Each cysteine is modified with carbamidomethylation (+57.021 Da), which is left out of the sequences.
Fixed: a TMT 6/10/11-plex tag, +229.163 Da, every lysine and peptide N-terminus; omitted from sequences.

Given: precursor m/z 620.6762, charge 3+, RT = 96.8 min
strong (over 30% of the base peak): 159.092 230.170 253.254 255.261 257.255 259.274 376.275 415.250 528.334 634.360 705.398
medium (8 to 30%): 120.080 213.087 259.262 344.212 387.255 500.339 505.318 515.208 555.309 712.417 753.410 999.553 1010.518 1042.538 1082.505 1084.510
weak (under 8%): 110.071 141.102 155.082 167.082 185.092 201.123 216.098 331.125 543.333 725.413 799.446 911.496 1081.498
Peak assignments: 376.275 is y1 +K, 505.318 is y2 +E, 634.360 is y3 +E, 705.398 is y4 +A, 344.212 is b1 +N, 415.250 is b2 +A, 528.334 is b3 +L, 712.417 is b5 +PS, 799.446 is b6 +S, 1042.538 is b8 +QD, 387.255 is a2, 500.339 is a3, 167.082 is internal PS-H2O, 185.092 is internal PS, 216.098 is internal SQ, 331.125 is internal SQD, 515.208 is internal PSSQD, 230.170 is tag ion
Peptide candidates:
  NALPSSQDIAEEK (prob. 0.99)
Modifications: only the fixed ones
Monoisotopic mass: 1859.0042 Da
Mass error: +1.4 ppm
Cleavages seen: 10 of 12
Source protein: Thymosin beta (MGAL_10B004180, A0A8B6DFA7)
Residues: 225-237
Measured neutral mass: 1859.007 Da
Order not shown by the fragments: P4-S5, Q7-D8

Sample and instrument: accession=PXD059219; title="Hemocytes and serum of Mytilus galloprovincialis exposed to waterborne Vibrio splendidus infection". Organism(s): Mytilus galloprovincialis. Experimental condition: run type: fraction series; material: hemocytes; tmt mix: 5 control and 5 Vibrio splendidus infected pools; fraction: high pH fraction 3. Cleaved with trypsin. MS instrument: LTQ Orbitrap Elite.